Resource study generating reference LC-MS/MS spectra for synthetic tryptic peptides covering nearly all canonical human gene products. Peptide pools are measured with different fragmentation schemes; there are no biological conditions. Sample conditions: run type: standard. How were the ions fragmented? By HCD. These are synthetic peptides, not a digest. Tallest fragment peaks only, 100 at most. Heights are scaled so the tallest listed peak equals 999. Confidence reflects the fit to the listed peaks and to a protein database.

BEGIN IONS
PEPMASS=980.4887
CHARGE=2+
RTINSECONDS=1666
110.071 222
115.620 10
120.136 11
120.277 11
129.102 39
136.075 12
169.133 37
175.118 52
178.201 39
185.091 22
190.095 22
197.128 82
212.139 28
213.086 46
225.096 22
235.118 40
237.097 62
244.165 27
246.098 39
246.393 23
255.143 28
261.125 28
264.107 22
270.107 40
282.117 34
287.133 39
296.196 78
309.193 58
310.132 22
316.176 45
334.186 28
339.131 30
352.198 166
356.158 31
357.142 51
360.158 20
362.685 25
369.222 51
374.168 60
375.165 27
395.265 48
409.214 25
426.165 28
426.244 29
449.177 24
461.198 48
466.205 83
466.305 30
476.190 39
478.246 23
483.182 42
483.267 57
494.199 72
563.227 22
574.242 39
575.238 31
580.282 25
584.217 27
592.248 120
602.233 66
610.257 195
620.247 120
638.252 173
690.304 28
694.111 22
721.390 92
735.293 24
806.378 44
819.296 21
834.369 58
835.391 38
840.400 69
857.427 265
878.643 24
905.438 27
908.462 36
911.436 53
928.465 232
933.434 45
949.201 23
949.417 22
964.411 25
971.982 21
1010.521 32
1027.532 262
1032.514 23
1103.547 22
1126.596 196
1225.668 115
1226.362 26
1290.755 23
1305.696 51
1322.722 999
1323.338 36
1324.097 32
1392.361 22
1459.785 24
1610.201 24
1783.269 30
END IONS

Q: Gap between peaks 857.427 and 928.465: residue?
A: The peaks are 71.038 apart, matching alanine (A) with residue mass 71.037.

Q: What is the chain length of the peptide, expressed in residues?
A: Residues: 20.

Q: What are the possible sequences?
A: GSPDGSHPVVVAPYNGGPPR
Match probability: 99%

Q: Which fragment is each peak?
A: 110.071 imm H; 136.075 imm Y; 169.133 internal PV-CO; 175.118 y1; 185.091 internal SP; 197.128 internal PV; 213.086 internal PD; 235.118 internal HP; 255.143 y2-NH3; 261.125 internal PY; 264.107 internal GSH-H2O; 270.107 internal PDG; 282.117 internal GSH; 296.196 internal PVV; 334.186 internal HPV; 339.131 b4-H2O; 352.198 y3-NH3; 357.142 b4; 369.222 y3; 375.165 internal PYN; 395.265 internal PVVV; 409.214 y4-NH3; 426.244 y4; 466.305 internal PVVVA; 483.182 b6-H2O; 483.267 y5; 494.199 internal PDGSH; 580.282 y6-NH3; 610.257 a7; 620.247 b7-H2O; 638.252 b7; 735.293 b8; 806.378 a9; 834.369 b9; 840.400 y8-NH3; 857.427 y8; 908.462 y18++; 911.436 y9-NH3; 928.465 y9; 933.434 b10; 971.982 precursor-NH3++; 1010.521 y10-NH3; 1027.532 y10; 1032.514 b11; 1103.547 b12; 1126.596 y11; 1225.668 y12; 1305.696 y13-NH3; 1322.722 y13; 1459.785 y14

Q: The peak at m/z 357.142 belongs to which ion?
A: The peak at m/z 357.142 is the ion b4, which here means the first 4 residues (GSPD), charge 1+.

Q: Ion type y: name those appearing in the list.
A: y1, y3, y4, y5, y8, y9, y10, y11, y12, y13, y14 and y18.

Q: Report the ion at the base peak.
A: m/z 1322.722 is identified as y13, representing the last 13 residues (PVVVAPYNGGPPR), charge 1+.

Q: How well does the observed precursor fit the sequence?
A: Theory gives m/z 980.4872; the error is then +1.5 ppm.